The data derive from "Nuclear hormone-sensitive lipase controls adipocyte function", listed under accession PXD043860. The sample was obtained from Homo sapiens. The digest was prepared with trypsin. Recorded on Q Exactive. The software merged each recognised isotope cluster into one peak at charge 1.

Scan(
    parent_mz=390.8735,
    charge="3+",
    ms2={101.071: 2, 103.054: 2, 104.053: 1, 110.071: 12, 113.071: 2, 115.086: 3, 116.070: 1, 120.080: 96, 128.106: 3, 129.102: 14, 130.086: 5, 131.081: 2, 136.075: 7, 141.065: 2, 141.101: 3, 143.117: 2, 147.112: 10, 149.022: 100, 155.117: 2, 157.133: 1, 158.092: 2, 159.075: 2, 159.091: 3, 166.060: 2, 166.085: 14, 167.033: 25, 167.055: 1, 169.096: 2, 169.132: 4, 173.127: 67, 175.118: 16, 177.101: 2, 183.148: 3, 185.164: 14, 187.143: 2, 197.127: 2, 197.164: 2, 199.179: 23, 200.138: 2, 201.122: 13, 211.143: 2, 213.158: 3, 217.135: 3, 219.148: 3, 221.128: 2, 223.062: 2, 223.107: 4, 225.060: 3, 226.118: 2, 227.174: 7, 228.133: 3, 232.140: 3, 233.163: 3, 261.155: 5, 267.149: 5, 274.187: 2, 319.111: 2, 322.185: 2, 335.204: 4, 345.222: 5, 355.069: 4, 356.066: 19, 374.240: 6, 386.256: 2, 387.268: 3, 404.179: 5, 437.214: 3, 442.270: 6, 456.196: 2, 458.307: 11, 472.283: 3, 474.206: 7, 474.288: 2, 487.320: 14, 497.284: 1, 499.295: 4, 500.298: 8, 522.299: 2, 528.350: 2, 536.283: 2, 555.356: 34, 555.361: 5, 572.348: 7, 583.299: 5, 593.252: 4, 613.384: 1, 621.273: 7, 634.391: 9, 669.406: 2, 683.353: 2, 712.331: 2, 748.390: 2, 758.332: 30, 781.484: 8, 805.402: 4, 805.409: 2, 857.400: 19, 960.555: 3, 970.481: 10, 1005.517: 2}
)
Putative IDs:
#1 SLIVHFHGGGF - 0.99
PTMs: none
Elemental formula: C56H79N15O13
Calculated monoisotopic mass: 1169.5982 Da
Intensity explained: 35%
Bond coverage: 7 of 10
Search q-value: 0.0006
Protein's organism: Homo sapiens
Neutral mass: 1169.599 Da
Annotation:
- H immonium, 110.071
- F immonium, 120.080
- y(1), 166.085
- a(2), 173.127
- b(2), 201.122
- y(2), 223.107
- y(5), 474.206
- internal IVHF, 497.284
- y(6), 621.273
- y(7), 758.332
- y(8), 857.400
- y(9), 970.481
- b(10), 1005.517